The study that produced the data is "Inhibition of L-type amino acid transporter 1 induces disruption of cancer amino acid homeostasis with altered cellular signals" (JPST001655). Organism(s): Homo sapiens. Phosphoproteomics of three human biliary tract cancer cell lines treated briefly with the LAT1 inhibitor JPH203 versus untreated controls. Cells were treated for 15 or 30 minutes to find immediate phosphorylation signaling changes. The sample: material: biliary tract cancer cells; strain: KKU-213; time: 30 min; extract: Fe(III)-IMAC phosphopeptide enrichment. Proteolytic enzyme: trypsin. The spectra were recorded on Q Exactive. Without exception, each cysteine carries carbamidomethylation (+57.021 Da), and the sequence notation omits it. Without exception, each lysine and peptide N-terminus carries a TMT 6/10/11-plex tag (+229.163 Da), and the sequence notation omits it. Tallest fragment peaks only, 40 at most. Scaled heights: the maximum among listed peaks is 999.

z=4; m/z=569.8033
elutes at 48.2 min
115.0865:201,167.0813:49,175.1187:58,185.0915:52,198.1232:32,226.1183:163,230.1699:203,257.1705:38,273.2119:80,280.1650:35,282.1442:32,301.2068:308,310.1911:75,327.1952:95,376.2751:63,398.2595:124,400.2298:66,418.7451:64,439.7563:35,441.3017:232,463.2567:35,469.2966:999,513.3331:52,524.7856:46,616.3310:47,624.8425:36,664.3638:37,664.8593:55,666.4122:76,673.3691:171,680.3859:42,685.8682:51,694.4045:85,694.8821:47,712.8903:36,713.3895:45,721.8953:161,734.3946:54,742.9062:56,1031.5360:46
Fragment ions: y1 +R 175.1187 | y3 +PQ 400.2298 | y5++ +PR 327.1952 | b1 +A 301.2068 | b2 +P 398.2595 | b3 +A 469.2966 | b5 +PQ 694.4045 | y7-H3PO4++ 439.7563 | y13-H3PO4++ 742.9062 | a1 273.2119 | a3 441.3017 | a5 666.4122 | internal PS-H2O 167.0813 | internal PS 185.0915 | internal PQ-CO 198.1232 | internal PQ 226.1183 | internal PPS 282.1442 | cleaved tag 230.1699
Peptide candidates:
1. APAPQPPSLPDRS(+79.97)PRPQR | 90%
Precursor mass error: +2.3 ppm
Share of listed intensity explained: 66%
Bond coverage: 7 of 17
From protein: Synaptopodin (SYNPO, Q8N3V7)
Position in protein: 513-530
Organism: Homo sapiens
Order taken from the database: P4-Q5, P6-S13, P14-R15, P16-Q17